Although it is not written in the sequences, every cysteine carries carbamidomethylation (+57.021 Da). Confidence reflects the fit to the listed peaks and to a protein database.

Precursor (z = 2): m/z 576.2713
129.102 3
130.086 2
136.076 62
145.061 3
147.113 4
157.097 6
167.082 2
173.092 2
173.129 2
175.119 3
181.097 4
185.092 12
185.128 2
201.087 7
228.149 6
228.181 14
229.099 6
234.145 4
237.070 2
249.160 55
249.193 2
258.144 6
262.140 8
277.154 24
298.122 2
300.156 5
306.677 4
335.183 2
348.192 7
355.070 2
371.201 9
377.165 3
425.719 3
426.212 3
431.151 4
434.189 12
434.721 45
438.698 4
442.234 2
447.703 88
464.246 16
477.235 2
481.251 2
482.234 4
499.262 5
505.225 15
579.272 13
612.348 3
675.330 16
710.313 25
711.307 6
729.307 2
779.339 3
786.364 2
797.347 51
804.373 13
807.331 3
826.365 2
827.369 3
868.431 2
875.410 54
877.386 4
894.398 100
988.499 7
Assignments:
y1: 175.119
y4: 464.246
y5: 579.272
y6: 710.313
y7: 797.347
y8: 894.398
y8(2+): 447.703
b2: 145.061
b3: 258.144
b5: 442.234
y7-H2O: 779.339
y8-H2O(2+): 438.698
int PS-CO: 157.097
int PS-H2O: 167.082
int PS: 185.092
Sequences that fit:
1. SGIPSMDSTTR | 99%
Formula: C45H78N14O19S; Explained intensity: 43%; Backbone bonds with an ion: 7 of 10; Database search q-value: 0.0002; Order not fixed by the main ion series: S1-G2, S8-T10
Likely interfering peptide: YLAEVAAGDDK/2 at m/z 576.28, with y1 147.113, y2 262.140, b2 277.154, b3 348.192, y3 377.165, y4 434.189, b4 477.235, y5 505.225, y7 675.330, y8 804.373, y9 875.410, y10 988.499

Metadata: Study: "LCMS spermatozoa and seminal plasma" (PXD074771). Sample species: Equus caballus. Conditions of this sample: material: spermatozoa (semen pellet). The protease here was trypsin. Fragmentation was carried out by HCD, with Q Exactive HF as the instrument.